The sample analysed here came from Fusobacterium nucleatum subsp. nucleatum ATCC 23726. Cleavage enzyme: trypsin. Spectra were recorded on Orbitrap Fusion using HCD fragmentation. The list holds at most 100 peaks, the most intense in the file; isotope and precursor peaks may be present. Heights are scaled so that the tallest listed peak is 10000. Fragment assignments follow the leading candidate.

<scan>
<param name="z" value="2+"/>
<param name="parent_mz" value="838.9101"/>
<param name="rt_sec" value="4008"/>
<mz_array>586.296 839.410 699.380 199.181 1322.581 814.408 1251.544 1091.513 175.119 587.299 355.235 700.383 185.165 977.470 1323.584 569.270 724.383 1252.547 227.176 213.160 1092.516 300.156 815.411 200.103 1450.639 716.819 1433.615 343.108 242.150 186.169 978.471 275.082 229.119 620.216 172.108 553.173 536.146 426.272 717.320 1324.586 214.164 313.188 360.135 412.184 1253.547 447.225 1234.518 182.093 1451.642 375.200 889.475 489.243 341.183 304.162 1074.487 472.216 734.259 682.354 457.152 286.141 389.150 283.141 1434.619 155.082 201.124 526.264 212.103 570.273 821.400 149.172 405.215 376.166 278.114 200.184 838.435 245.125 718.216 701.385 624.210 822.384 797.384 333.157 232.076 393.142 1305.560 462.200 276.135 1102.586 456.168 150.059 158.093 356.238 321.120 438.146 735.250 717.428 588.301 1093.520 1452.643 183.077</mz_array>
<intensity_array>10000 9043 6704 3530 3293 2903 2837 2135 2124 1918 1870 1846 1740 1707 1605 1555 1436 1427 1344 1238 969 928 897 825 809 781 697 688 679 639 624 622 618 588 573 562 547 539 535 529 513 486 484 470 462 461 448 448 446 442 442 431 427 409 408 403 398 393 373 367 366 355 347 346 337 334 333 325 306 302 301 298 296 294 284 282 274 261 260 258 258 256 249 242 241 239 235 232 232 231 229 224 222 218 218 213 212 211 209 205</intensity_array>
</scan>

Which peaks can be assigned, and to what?
175.119,y1+ +R
304.162,y2+ +E
375.200,y3+ +A
489.243,y4+ +N
699.380,y6+ +IP
814.408,y7+ +D
977.470,y8+ +Y
1251.544,y10+ +C[Carbamidomethyl]N
1322.581,y11+ +A
1450.639,y12+ +Q
227.176,b2+ +LI
355.235,b3+ +Q
426.272,b4+ +A
1091.513,b9+
158.093,y1-NH3+
472.216,y4-NH3+
682.354,y6-NH3+
797.384,y7-NH3+
1234.518,y10-NH3+
1305.560,y11-NH3+
1433.615,y12-NH3+
716.819,y12-H2O++
1074.487,b9-NH3+
199.181,a2+
172.108,int(QA-CO)
200.103,int(QA)
201.124,int(DI-CO)
212.103,int(PN)
229.119,int(DI)
232.076,int(AC[Carbamidomethyl])
242.150,int(IQ)
275.082,int(C[Carbamidomethyl]N)
278.114,int(NY)
283.141,int(PNA)
313.188,int(IQA)
360.135,int(QAC[Carbamidomethyl])
393.142,int(NYD)
412.184,int(PNAE)
438.146,int(C[Carbamidomethyl]NY)
553.173,int(C[Carbamidomethyl]NYD)
200.184,a2+ M+1
356.238,b3+ M+1
700.383,y6+ M+1
701.385,y6+ M+2
717.320,y12-H2O++ M+1
815.411,y7+ M+1
978.471,y8+ M+1
1092.516,b9+ M+1
1093.520,b9+ M+2
1252.547,y10+ M+1
1253.547,y10+ M+2
1323.584,y11+ M+1
1324.586,y11+ M+2
1434.619,y12-NH3+ M+1
1451.642,y12+ M+1
1452.643,y12+ M+2

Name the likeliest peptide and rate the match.
LIQAC[Carbamidomethyl]NYDIPNAER
Probability: 99%
Lower-ranked matches: -

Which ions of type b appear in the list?
b2, b3, b4 and b9.

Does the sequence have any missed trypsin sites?
The peptide contains none.

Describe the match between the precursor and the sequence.
Calc. m/z 838.9067, error +4.1 ppm.

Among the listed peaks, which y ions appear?
y1, y2, y3, y4, y6, y7, y8, y10, y11 and y12.